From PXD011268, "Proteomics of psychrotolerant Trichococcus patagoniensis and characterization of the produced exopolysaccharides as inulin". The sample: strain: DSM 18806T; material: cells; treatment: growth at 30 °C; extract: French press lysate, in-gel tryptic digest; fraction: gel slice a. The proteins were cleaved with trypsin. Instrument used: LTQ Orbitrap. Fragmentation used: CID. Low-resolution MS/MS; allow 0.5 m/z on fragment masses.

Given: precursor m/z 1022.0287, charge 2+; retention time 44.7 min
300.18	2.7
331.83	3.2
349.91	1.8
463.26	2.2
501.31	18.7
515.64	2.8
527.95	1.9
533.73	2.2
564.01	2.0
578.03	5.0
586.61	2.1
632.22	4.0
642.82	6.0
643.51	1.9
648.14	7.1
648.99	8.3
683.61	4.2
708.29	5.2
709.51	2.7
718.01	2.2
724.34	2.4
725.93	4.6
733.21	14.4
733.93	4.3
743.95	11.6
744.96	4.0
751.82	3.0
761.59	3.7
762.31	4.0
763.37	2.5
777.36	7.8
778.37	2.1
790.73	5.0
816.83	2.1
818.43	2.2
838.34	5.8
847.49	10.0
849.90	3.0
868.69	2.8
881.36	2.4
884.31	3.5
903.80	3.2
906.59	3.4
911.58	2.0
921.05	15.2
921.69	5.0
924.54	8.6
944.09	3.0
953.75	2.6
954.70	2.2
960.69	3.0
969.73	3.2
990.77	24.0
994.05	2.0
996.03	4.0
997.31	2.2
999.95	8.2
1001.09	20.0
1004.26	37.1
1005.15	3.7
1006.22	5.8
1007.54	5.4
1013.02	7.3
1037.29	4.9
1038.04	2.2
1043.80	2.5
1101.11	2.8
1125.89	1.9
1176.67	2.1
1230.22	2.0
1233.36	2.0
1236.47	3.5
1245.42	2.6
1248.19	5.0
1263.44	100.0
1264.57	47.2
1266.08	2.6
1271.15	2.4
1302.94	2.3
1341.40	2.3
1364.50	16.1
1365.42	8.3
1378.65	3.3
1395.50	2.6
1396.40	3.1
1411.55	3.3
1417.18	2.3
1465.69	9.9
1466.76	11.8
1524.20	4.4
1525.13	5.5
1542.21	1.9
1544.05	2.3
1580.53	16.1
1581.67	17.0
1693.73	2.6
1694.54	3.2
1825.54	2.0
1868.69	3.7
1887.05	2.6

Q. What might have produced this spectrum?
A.
* TTFIDTTPELFEFPKTR: near certain

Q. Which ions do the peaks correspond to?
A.
m/z 501.31: y4
m/z 648.14: y5
m/z 777.36: y6
m/z 924.54: y7
m/z 1037.29: y8
m/z 1263.44: y10
m/z 632.22: y10++
m/z 1364.50: y11
m/z 1465.69: y12
m/z 733.21: y12++
m/z 1580.53: y13
m/z 790.73: y13++
m/z 1693.73: y14
m/z 847.49: y14++
m/z 921.05: y15++
m/z 349.91: b3
m/z 578.03: b5
m/z 1006.22: b9
m/z 1395.50: b12
m/z 1868.69: b16
m/z 1245.42: y10-H2O
m/z 331.83: b3-H2O
m/z 762.31: b7-H2O
m/z 763.37: b7-H2O isotope
m/z 778.37: y6 isotope
m/z 1264.57: y10 isotope
m/z 1365.42: y11 isotope
m/z 1581.67: y13 isotope
m/z 1694.54: y14 isotope

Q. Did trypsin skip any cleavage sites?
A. Yes, 1; the enzyme did not cut after K15.

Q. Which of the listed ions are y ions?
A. y4, y5, y6, y7, y8, y10, y11, y12, y13, y14 and y15.

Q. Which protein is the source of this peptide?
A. Pyruvate carboxylase (C8U37_10548, A0A2T5IMW3), residues 443 to 459.